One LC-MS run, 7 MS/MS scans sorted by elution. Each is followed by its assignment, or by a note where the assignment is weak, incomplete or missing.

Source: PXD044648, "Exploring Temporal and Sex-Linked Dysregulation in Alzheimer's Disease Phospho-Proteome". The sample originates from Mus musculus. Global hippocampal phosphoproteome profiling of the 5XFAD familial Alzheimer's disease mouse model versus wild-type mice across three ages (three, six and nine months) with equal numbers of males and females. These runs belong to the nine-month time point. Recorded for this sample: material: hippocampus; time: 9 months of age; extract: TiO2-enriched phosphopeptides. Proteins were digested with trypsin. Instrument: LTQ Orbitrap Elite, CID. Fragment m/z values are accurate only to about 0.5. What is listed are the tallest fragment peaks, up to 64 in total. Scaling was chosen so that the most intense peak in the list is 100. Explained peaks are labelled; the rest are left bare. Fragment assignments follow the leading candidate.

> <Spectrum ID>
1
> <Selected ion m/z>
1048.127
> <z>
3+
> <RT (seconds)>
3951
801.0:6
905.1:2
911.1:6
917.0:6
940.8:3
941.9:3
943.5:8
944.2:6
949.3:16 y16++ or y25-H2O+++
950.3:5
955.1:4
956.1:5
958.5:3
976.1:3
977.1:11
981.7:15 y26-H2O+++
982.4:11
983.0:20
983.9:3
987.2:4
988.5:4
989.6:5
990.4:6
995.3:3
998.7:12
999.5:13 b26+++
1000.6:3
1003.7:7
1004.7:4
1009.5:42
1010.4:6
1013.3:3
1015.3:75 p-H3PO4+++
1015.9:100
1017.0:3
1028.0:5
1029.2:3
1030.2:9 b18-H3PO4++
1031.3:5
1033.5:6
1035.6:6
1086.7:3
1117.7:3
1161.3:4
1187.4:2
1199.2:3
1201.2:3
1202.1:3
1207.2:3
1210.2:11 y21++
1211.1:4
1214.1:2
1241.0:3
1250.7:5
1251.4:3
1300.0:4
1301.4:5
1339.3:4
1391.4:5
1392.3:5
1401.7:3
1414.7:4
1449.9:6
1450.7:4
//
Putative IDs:
1. T[+79.9663]PDSLEPSPLKES[+79.9663]PC[+57.0215]RDSLESSPVEPK selected as M+1, probability 25%
2. TPDS[+79.9663]LEPSPLKES[+79.9663]PC[+57.0215]RDSLESSPVEPK selected as M+1, probability 10%
3. T[+79.9663]PDSLEPSPLKESPC[+57.0215]RDSLESS[+79.9663]PVEPK selected as M+1, probability 5%
4. something unlisted, probability 60%
These differ only in where the modification sits.

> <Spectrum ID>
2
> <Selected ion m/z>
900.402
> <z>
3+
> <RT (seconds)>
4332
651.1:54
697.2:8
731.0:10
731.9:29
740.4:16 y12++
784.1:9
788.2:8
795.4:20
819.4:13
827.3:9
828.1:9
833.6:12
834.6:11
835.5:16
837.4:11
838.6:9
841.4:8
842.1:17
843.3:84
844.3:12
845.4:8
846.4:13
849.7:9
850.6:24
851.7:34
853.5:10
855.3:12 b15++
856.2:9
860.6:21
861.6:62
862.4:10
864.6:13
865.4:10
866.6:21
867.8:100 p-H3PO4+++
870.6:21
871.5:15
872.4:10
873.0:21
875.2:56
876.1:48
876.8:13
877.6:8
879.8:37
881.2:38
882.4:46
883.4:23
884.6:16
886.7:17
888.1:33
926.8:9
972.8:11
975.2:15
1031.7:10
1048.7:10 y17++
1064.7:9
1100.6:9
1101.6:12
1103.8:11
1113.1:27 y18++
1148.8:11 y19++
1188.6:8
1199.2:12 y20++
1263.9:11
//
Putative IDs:
1. ATETAEEEDDQPLS[+79.9663]LSWPTNTRK selected as M+1, probability 25%
2. ATETAEEEDDQPLSLS[+79.9663]WPTNTRK selected as M+1, probability 15%
3. ATETAEEEDDQPLSLSWPT[+79.9663]NTRK selected as M+1, probability 5%
4. ATETAEEEDDQPLSLSWPTNT[+79.9663]RK selected as M+1, probability 5%
5. something unlisted, probability 50%
These differ only in where the modification sits.

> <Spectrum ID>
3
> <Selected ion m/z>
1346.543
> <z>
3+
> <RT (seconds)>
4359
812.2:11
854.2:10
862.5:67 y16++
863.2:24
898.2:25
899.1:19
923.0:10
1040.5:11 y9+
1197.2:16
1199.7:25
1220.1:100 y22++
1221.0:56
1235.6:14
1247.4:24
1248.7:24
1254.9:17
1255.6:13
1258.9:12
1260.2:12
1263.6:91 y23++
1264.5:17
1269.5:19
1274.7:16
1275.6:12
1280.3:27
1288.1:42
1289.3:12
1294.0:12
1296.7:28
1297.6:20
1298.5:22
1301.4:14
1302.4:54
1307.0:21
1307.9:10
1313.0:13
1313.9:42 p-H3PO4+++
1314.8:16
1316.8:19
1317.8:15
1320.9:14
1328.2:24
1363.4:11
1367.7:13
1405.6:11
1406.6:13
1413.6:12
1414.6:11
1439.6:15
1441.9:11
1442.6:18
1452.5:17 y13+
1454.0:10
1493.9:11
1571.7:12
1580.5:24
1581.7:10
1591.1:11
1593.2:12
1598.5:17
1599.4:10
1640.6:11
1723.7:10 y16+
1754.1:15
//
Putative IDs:
1. AAS[+79.9663]GITN[+0.9840]QMSIDELSPC[+57.0215]EEEAPSSPAEDEHNQNGNLD, probability 30%
2. AAS[+79.9663]GITNQMSIDELSPC[+57.0215]EEEAPSSPAEDEHNQNGNLD selected as M+1, probability 25%
3. AASGIT[+79.9663]NQMSIDELSPC[+57.0215]EEEAPSSPAEDEHNQNGNLD selected as M+1, probability 15%
4. AASGITNQMS[+79.9663]IDELSPC[+57.0215]EEEAPSSPAEDEHNQNGNLD selected as M+1, probability 10%
5. something unlisted, probability 20%

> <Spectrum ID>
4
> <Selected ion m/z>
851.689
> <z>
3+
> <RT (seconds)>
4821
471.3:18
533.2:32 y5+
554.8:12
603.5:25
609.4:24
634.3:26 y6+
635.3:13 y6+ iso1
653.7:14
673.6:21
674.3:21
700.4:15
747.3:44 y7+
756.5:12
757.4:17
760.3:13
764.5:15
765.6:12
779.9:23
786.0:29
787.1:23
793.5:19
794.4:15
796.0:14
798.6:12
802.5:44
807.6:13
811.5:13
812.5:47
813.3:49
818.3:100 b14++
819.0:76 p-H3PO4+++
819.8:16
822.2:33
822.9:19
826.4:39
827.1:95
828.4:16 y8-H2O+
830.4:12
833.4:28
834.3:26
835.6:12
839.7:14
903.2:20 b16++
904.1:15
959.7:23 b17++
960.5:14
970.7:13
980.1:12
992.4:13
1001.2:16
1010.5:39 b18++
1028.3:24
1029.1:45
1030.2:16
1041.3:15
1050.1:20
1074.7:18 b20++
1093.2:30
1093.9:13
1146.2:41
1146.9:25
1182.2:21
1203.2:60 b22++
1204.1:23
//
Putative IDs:
1. YVEDTDGSS[+79.9663]PEDLM[+15.9949]AVLTGAEEK selected as M+1, probability 55%
2. YVEDTDGS[+79.9663]SPEDLM[+15.9949]AVLTGAEEK selected as M+1, probability 10%
3. something unlisted, probability 35%
These differ only in where the modification sits.

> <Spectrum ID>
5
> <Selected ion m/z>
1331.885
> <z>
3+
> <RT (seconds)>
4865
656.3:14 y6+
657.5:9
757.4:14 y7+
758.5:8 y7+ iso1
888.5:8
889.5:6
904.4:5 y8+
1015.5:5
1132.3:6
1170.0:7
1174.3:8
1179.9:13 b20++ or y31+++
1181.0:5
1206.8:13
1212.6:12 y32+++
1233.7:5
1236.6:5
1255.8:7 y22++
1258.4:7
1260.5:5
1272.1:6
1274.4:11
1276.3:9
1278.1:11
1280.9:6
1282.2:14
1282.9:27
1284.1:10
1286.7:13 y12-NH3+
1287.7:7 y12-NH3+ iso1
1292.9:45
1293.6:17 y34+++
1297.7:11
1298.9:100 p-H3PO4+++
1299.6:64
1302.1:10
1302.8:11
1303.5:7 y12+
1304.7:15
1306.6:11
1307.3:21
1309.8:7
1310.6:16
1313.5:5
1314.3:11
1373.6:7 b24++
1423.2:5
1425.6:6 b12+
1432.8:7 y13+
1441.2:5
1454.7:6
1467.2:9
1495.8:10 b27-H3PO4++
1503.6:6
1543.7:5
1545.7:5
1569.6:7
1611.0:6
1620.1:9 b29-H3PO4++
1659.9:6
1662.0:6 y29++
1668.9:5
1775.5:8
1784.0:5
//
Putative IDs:
1. IDEPNTPYHNMIGDDEDAYS[+79.9663]DSEGNEVM[+15.9949]TPDILAK selected as M+2, probability 25%
2. IDEPNT[+79.9663]PYHNMIGDDEDAYSDSEGNEVM[+15.9949]TPDILAK selected as M+2, probability 25%
3. IDEPNTPYHNMIGDDEDAYSDS[+79.9663]EGNEVM[+15.9949]TPDILAK selected as M+2, probability 10%
4. IDEPN[+0.9840]TPYHNMIGDDEDAYSDS[+79.9663]EGNEVM[+15.9949]TPDILAK selected as M+1, probability 5%
5. something unlisted, probability 35%

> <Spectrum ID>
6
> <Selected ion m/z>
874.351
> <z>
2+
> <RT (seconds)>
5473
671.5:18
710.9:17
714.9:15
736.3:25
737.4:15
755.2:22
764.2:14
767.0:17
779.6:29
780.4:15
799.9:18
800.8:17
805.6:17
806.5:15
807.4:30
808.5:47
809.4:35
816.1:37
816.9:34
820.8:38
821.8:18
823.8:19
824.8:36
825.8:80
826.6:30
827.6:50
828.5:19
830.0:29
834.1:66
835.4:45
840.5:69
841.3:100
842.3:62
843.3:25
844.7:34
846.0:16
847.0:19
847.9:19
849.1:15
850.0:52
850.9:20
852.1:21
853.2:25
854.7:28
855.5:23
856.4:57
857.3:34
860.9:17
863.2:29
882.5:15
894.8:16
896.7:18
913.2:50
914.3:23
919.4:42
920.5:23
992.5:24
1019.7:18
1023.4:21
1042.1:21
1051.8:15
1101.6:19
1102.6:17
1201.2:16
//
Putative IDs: unassigned

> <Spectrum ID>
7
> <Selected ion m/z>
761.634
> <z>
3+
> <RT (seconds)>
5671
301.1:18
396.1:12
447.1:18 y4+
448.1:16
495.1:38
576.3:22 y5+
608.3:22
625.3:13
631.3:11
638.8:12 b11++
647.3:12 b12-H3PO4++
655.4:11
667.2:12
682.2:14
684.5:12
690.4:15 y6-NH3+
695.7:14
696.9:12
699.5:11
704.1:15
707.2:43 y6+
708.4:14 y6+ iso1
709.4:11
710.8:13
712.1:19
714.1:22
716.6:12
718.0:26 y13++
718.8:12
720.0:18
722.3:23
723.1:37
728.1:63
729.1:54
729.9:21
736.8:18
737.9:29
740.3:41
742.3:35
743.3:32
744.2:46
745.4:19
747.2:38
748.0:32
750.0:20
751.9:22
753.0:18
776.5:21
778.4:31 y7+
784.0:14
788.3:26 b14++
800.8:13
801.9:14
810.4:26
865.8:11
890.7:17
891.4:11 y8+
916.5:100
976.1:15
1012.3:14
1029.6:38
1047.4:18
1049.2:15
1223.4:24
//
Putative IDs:
1. S[+79.9663]PESLSS[+79.9663]PAMEDLAMEWGGK selected as M+1, probability 35%
2. S[+79.9663]PES[+79.9663]LSSPAMEDLAMEWGGK selected as M+1, probability 25%
3. S[+79.9663]PESLS[+79.9663]SPAMEDLAMEWGGK selected as M+1, probability 15%
4. SPES[+79.9663]LSS[+79.9663]PAMEDLAMEWGGK selected as M+1, probability 5%
5. something unlisted, probability 20%
These differ only in where the modification sits.